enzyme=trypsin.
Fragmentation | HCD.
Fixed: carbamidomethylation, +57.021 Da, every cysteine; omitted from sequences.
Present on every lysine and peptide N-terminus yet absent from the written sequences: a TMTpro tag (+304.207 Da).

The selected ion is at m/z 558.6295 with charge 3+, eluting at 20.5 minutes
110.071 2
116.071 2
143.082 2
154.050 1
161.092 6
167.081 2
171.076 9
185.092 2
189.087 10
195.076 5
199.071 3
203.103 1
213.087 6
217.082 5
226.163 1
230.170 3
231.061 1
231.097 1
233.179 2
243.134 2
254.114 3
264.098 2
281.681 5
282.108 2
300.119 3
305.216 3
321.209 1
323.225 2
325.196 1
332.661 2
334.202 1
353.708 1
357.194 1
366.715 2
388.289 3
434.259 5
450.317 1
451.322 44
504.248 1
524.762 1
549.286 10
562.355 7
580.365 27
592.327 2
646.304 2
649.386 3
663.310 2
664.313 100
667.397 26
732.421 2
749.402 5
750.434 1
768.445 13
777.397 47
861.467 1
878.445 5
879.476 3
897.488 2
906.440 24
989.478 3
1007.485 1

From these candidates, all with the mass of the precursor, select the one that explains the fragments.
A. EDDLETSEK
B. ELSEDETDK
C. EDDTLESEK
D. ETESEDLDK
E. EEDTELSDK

A, peptide EDDLETSEK. Looking at matched b and y ions, we get 13 for A, 7 for B, 10 for C, 3 for D and 3 for E.

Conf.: firm
Explained peaks: 161.092 [TS-CO internal]; 171.076 [TS-H2O internal]; 189.087 [TS internal]; 199.071 [SE-H2O internal]; 203.103 [ET-CO internal]; 213.087 [ET-H2O internal]; 217.082 [SE internal]; 226.163 [y_1^2+]; 231.061 [DD internal]; 231.097 [ET internal]; 243.134 [LE internal]; 281.681 [y_2-H2O^2+]; 305.216 [cleaved tag]; 325.196 [y_3-H2O^2+]; 334.202 [y_3^2+]; 434.259 [b_1]; 451.322 [y_1]; 549.286 [b_2]; 562.355 [y_2-H2O]; 580.365 [y_2]; 646.304 [b_3-H2O]; 649.386 [y_3-H2O]; 664.313 [b_3]; 667.397 [y_3]; 749.402 [a_4]; 750.434 [y_4-H2O]; 768.445 [y_4]; 777.397 [b_4]; 878.445 [a_5]; 879.476 [y_5-H2O]; 897.488 [y_5]; 906.440 [b_5]; 989.478 [b_6-H2O]; 1007.485 [b_6]